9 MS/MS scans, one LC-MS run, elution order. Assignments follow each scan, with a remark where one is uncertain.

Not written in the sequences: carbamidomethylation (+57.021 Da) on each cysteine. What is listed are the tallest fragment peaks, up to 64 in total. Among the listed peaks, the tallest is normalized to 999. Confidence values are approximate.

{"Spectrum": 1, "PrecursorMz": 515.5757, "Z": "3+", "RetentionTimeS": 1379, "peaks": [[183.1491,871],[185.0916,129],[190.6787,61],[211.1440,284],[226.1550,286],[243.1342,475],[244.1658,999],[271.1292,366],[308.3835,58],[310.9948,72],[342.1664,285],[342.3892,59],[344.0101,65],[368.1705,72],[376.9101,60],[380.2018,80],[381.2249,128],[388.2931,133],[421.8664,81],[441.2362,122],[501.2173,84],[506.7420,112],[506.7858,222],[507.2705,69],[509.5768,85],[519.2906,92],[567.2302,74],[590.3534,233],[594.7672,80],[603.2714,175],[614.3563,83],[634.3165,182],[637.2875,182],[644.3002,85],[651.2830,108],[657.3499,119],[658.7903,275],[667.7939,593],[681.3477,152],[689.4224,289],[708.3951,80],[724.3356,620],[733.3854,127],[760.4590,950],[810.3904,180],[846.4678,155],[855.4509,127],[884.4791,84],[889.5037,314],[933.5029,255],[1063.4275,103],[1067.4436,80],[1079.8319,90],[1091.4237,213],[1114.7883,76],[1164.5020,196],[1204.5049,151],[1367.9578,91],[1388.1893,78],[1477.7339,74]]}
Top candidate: unidentified
Neutral mass: 1543.705 Da

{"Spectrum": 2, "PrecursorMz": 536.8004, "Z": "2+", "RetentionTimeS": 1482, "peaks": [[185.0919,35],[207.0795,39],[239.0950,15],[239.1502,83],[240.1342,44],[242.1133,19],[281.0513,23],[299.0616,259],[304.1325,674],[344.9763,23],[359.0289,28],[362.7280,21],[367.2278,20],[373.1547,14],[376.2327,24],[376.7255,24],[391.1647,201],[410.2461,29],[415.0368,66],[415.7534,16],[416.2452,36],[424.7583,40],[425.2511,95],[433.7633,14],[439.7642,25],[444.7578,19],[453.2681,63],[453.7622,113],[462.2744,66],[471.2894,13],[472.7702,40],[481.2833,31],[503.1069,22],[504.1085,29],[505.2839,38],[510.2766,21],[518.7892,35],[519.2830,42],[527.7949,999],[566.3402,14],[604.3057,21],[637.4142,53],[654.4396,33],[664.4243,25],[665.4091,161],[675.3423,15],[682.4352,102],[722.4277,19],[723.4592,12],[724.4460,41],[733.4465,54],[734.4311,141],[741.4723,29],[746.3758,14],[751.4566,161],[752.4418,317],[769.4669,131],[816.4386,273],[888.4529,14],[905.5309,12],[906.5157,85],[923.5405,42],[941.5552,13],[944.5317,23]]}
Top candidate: QKGRLVSPGM 99%
Elemental formula: C45H81N15O13S; Neutral mass: 1071.586 Da
Labelled peaks:
  185.09 SP internal
  207.08 y2
  239.15 b2-H2O
  240.13 b2-NH3
  242.11 SPG internal
  304.13 y3
  373.15 y4-H2O
  376.23 b7-H2O++
  376.73 b7-NH3++
  391.16 y4
  424.76 b8-H2O++
  425.25 b8-NH3++
  433.76 b8++
  453.27 b9-H2O++
  453.76 b9-NH3++
  462.27 b9++
  472.77 y9++
  527.79 p-H2O++
  566.34 b5-NH3
  654.44 a6
  664.42 b6-H2O
  665.41 b6-NH3
  682.44 b6
  741.47 a7
  751.46 b7-H2O
  752.44 b7-NH3
  769.47 b7
  816.44 y8
  905.53 b9-H2O
  906.52 b9-NH3
  923.54 b9
  944.53 y9
Further peaks fit a co-eluting peptide: LAAAAAAASEAR (2+, m/z 536.79): y6 604.31, y7 675.34, y8 746.38, y10 888.45

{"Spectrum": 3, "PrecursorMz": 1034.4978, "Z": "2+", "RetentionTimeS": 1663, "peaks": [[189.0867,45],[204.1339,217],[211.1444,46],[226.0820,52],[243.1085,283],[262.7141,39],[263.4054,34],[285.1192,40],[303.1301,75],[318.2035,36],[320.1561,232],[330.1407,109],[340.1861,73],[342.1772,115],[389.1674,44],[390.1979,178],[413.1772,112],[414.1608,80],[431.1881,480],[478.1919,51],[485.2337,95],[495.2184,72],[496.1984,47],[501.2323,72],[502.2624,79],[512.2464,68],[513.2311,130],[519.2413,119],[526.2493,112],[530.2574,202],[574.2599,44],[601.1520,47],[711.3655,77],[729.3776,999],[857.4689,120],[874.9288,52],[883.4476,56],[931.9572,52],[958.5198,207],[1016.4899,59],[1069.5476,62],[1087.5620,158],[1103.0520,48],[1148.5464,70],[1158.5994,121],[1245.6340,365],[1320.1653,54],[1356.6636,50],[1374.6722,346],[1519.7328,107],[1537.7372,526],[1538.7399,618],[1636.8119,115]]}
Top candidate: no peptide assigned
Neutral mass: 2066.981 Da

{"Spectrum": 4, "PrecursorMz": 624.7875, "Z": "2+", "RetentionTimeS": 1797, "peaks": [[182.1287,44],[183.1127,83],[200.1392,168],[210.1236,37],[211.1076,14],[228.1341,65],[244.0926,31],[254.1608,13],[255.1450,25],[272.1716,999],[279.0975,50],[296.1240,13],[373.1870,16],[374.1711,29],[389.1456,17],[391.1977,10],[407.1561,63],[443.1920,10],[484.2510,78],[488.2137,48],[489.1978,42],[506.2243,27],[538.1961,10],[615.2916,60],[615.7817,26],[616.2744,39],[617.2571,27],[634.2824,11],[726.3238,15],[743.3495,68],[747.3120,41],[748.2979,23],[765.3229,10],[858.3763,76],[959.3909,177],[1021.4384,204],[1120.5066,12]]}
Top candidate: QVYDQMPDPR 99%
Elemental formula: C53H81N15O18S; Neutral mass: 1247.560 Da
Labelled peaks:
  200.14 a2
  210.12 b2-H2O
  211.11 b2-NH3
  228.13 b2
  244.09 DQ internal
  254.16 y2-H2O
  255.15 y2-NH3
  272.17 y2
  279.10 YD internal
  373.19 b3-H2O
  374.17 b3-NH3
  391.20 b3
  407.16 YDQ internal
  484.25 y4
  488.21 b4-H2O
  489.20 b4-NH3
  506.22 b4
  538.20 YDQM internal
  615.29 y5
  615.78 p-H2O++
  616.27 p-NH3++
  617.26 b5-NH3
  634.28 b5
  726.32 y6-NH3
  743.35 y6
  747.31 b6-H2O
  748.30 b6-NH3
  765.32 b6
  858.38 y7
  959.39 b8-H2O
  1021.44 y8
  1120.51 y9

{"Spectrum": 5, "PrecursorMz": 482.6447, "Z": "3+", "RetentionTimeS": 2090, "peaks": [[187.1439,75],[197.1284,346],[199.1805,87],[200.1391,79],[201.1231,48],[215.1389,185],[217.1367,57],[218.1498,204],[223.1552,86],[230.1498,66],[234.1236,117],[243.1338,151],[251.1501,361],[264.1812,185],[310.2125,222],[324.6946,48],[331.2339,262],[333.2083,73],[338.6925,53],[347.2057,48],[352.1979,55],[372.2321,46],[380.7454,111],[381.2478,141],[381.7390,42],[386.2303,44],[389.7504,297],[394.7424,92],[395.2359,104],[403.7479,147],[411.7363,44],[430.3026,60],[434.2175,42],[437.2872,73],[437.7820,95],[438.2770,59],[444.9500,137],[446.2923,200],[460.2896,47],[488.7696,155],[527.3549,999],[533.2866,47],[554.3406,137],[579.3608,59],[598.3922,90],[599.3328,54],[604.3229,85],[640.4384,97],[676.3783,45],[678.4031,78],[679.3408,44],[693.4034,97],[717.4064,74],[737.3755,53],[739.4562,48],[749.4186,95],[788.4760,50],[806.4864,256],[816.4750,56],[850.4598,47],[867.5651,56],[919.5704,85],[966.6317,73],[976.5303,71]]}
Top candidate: LHTKVNLIPVIAK 99%
Elemental formula: C68H120N18O16; Neutral mass: 1444.912 Da
Labelled peaks:
  197.13 PV internal
  200.14 y2-H2O
  201.12 y2-NH3
  218.15 y2
  223.16 a2
  230.15 TK internal
  251.15 b2
  264.18 y5++
  310.21 IPV internal
  331.23 y3
  338.69 b6-NH3++
  347.21 b6++
  352.20 b3
  381.25 PVIA internal
  394.74 b7-H2O++
  395.24 b7-NH3++
  403.75 b7++
  430.30 y4
  444.95 y12+++
  460.29 b8++
  527.35 y5
  579.36 b5
  598.39 y11++
  640.44 y6
  676.38 b6-NH3
  693.40 b6
  788.48 b7-H2O
  806.49 b7
  867.57 y8
  919.57 b8
  966.63 y9

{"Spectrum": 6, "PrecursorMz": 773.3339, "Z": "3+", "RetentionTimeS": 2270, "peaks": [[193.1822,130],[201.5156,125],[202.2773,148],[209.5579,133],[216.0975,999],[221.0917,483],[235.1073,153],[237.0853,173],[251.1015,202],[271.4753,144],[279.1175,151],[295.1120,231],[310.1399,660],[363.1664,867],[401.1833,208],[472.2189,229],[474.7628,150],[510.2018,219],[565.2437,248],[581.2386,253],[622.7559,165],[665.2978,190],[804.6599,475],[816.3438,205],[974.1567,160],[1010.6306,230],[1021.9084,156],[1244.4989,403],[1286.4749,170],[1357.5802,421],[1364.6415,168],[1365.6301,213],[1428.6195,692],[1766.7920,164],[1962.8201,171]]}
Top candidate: TNFM[Oxidation]APGM[Oxidation]EEDRPMGQIAYGA 45% / TNFM[Oxidation]APGMEEDRPM[Oxidation]GQIAYGA 40%
Neutral mass: 2316.980 Da
Labelled peaks (best match):
  216.10 b2
  310.14 y3
  363.17 b3
  510.20 b4
  581.24 b5

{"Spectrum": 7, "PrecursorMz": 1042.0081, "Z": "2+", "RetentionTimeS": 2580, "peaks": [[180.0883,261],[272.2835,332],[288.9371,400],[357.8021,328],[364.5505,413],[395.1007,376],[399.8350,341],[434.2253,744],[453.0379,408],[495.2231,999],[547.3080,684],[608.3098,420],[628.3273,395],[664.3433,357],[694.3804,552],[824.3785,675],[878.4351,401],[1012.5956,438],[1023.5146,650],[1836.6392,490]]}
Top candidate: no reliable match
Neutral mass: 2082.002 Da

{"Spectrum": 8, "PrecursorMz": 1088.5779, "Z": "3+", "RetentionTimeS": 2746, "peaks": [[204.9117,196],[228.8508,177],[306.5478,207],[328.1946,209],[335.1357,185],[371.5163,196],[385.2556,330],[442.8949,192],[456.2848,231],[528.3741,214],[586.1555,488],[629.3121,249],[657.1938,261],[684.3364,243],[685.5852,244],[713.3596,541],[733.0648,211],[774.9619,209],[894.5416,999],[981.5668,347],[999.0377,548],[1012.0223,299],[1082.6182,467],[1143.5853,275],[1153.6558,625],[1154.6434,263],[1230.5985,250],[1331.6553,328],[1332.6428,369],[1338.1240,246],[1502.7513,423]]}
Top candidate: AAINTPSETLTPAPPSYAQSIATSPTPTLPIR 60%
Neutral mass: 3262.712 Da
Labelled peaks:
  385.26 y3
  629.31 PSETLT internal
  894.54 y8
  981.57 y9
  999.04 y19++
  1082.62 y10
  1153.66 y11

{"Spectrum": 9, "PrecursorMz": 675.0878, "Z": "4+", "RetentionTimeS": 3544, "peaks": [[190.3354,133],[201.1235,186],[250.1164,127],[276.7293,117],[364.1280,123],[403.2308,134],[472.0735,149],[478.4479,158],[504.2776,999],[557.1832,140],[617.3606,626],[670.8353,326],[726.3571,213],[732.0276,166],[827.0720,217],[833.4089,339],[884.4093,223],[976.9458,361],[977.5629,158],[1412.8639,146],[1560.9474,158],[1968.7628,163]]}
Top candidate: none found
Neutral mass: 2696.322 Da

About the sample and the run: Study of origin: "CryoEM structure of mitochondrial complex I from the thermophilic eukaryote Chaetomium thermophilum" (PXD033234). This one is from Thermochaetoides thermophila. Sample conditions: material: purified mitochondrial complex I. Digestion protease: trypsin. Fragmentation was carried out by HCD, with Orbitrap Fusion Lumos as the instrument.